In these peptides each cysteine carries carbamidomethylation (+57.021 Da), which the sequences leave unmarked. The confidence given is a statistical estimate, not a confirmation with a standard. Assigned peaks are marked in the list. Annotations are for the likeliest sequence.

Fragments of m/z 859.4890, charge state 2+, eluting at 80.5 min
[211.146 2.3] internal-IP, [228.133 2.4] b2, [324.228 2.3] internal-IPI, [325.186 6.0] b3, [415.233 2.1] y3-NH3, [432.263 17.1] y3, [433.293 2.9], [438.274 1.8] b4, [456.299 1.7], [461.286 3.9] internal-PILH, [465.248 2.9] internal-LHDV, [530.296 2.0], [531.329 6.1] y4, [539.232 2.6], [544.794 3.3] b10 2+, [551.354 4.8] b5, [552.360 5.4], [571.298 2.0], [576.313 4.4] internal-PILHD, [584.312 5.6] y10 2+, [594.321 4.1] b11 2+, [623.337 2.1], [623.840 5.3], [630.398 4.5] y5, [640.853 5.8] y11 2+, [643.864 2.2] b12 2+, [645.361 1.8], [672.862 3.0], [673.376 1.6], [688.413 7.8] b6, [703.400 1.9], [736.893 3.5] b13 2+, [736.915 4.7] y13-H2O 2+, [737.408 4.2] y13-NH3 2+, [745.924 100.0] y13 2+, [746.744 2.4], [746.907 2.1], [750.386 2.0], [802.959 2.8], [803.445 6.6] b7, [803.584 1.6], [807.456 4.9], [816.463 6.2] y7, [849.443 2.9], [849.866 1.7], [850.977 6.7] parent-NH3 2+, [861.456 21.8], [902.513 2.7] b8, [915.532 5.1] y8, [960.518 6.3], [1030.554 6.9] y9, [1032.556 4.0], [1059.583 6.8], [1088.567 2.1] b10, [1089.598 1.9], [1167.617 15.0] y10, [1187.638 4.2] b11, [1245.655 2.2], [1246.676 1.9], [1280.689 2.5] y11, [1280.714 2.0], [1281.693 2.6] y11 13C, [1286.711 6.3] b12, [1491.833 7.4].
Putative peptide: NIPILHDVADVVWVK
Estimated confidence: almost certain
Modified residues: none | Formula: C81H128N20O21 | Calculated monoisotopic mass: 1716.9563 Da | Precursor mass error: +4.2 ppm | Share of listed intensity explained: 72% | Bonds covered: 11 of 14 | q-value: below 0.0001 | Neutral mass: 1716.963 Da | Residues the ladder does not order: N1-I2, A9-D10, V14-K15

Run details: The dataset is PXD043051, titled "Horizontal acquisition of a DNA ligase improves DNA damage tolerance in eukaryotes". This sample is of Adineta vaga origin. Sample details: material: whole animal soluble protein extract. Digestion: trypsin. MS used: timsTOF Pro.